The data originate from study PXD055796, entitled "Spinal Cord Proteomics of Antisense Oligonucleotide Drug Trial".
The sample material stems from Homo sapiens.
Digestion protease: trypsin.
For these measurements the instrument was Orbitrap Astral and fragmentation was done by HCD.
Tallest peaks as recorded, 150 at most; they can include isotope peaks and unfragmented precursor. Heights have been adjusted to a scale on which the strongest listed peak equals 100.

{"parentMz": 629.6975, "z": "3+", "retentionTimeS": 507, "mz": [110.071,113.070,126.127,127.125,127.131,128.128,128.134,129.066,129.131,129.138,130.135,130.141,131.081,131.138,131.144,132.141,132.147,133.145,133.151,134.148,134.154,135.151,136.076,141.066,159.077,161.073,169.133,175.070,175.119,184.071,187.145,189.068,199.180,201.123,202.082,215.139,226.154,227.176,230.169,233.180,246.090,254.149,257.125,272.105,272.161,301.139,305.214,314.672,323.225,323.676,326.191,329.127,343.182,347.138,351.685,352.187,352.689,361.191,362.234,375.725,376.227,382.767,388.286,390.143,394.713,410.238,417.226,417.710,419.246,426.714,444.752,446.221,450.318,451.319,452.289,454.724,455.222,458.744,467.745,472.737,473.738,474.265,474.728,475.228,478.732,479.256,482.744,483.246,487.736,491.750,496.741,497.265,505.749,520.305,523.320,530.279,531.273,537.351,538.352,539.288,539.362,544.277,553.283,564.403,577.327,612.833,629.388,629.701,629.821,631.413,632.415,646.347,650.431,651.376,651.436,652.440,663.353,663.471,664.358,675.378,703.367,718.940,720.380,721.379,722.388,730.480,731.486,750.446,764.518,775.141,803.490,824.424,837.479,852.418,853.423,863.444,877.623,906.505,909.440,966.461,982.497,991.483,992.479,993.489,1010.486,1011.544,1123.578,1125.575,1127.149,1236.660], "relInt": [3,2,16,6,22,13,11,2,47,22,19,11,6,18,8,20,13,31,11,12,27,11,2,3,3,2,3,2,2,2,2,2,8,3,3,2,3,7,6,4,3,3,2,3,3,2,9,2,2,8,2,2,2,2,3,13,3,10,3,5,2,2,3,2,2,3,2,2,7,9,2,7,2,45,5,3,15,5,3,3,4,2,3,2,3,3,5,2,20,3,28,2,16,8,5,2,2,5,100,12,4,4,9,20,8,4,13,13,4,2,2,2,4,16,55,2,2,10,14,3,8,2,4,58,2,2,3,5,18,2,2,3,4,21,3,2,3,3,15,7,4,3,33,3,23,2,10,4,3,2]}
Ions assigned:
126.13	tag reporter
127.13	tag reporter
127.13	tag reporter
128.13	tag reporter
128.13	tag reporter
129.13	tag reporter
129.14	tag reporter
130.14	tag reporter
130.14	tag reporter
131.08	internal GT-CO
131.14	tag reporter
131.14	tag reporter
132.14	tag reporter
132.15	tag reporter
133.15	tag reporter
133.15	tag reporter
134.15	tag reporter
134.15	tag reporter
135.15	tag reporter
141.07	internal GT-H2O
159.08	internal GT
161.07	internal GM-CO
184.07	internal GSG-H2O
187.15	internal TL-CO
189.07	internal GM
199.18	internal LL-CO
201.12	internal IS
202.08	internal GSG
215.14	internal TL
227.18	internal LL
246.09	internal GMG
254.15	internal GTL-H2O
272.16	internal GTL
305.21	intact tag
347.14	internal GMGT
362.23	b1
382.77	y4^2
451.32	y1
520.31	b3
538.35	y2
577.33	b4
629.70	prec^3
646.35	b5-H2O
651.44	y3
652.44	y3+i
664.36	b5
703.37	b6-H2O
721.38	b6
722.39	b6+i
764.52	y4
824.42	a7
852.42	b7
853.42	b7+i
909.44	b8
982.50	a9
992.48	b9-H2O
993.49	b9-H2O+i
1010.49	b9
1123.58	b10
1236.66	b11
Match: (tmtpro)-GGTGSGMGTLLISK(tmtpro)
Confidence in the match: possible
Runners-up: (tmtpro)-GGTGSGMGTLLLSK(tmtpro) (possible)
The I/L forms fit the peaks equally well.